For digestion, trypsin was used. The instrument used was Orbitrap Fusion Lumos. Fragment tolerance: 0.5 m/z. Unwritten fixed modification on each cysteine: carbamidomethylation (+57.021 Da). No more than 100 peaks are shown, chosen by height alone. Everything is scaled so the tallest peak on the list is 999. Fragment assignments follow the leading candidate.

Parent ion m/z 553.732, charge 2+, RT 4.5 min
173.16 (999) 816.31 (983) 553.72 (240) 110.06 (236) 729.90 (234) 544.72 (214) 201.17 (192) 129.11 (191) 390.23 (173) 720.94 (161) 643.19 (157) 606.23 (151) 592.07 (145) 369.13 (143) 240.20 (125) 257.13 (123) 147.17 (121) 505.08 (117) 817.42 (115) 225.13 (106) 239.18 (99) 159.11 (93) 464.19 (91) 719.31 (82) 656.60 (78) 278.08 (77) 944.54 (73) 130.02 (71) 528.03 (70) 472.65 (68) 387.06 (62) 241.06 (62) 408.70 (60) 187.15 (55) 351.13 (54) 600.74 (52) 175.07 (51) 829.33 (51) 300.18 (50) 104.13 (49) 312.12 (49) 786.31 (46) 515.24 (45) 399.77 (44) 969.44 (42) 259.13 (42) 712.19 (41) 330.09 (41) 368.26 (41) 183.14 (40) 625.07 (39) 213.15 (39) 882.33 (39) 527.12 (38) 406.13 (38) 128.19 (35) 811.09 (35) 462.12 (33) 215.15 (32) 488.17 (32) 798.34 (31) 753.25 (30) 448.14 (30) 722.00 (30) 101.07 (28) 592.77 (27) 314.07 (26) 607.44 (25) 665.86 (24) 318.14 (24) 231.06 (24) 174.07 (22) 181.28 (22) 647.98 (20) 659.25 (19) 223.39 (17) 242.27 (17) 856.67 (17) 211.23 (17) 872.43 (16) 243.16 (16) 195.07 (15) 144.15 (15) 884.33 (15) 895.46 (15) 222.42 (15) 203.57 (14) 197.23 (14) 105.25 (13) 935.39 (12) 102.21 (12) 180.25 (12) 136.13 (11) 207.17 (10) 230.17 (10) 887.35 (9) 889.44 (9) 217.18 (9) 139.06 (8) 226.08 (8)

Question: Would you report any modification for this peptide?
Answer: No, nothing to report.

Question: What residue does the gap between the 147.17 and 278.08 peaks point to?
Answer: The spacing of 130.91 matches methionine (M), whose residue mass is 131.04.

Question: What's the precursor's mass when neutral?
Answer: 1105.449 Da = 2 × (m/z − 1.00728).

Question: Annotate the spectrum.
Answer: precursor-18^2+ (544.72) | y1-18 (129.11) | b6 (643.19) | y1 (147.17) | b2 (225.13) | imm. W (159.11) | y3 (464.19) | y2 (278.08) | b7 (829.33) | imm. M (104.13) | y8 (969.44) | y7 (882.33) | y6 (753.25)

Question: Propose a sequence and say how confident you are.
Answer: HSESSDWMK [almost certain, 99%]

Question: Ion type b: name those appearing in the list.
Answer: b2, b6 and b7.

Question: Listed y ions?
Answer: y1, y2, y3, y6, y7 and y8.

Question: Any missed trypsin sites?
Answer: Missed sites: 0.